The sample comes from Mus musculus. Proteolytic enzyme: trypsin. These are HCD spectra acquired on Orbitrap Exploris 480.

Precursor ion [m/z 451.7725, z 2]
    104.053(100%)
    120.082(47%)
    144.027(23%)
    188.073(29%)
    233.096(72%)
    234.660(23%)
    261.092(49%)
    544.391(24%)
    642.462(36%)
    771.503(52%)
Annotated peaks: 642.462 -> y(6), 771.503 -> y(7), 261.092 -> b(2), 233.096 -> a(2), 104.053 -> imm M
Matches:
1) MEVLGLLK [50%]